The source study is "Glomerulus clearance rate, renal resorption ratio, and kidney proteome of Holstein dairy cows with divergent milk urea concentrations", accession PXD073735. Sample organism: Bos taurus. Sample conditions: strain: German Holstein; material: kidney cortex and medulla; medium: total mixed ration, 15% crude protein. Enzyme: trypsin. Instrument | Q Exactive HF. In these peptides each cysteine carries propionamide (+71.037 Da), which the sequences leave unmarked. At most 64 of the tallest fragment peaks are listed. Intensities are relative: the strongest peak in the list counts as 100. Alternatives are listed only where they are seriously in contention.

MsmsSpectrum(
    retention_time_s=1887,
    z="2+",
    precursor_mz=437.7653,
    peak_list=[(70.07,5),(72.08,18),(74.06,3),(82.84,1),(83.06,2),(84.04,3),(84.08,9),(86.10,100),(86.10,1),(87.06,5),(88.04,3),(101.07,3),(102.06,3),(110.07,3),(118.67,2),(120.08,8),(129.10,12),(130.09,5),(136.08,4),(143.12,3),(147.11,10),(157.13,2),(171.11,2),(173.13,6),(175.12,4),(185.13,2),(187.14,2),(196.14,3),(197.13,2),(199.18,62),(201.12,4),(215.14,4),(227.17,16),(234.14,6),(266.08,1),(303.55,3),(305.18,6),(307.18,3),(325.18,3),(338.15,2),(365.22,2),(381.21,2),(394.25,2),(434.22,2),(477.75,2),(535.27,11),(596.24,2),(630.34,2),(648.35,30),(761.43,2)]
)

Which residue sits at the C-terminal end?
K, lysine.

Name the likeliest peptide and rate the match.
LILTEASK (confidence 99%)

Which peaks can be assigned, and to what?
147.11	y1 +K
234.14	y2 +S
305.18	y3 +A
434.22	y4 +E
535.27	y5 +T
648.35	y6 +L
761.43	y7 +I
227.17	b2 +LI
129.10	y1-H2O
130.09	y1-NH3
630.34	y6-H2O
199.18	a2
187.14	int(LT-CO)
197.13	int(LT-H2O)
215.14	int(LT)
74.06	T immonium
84.04	E-H2O immonium
84.08	K-NH3 immonium
86.10	L/I immonium
102.06	E immonium

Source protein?
DnaJ homolog subfamily C member 11 (DNAJC11, Q2NL21), residues 501 to 508.

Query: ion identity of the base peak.
The peak at m/z 86.10 is the ion L/I immonium, which here means the immonium ion of leucine or isoleucine.

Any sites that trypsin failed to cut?
It has none.

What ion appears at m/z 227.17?
That's b2 at m/z 227.17, in other words the first 2 residues (LI), charge 1+.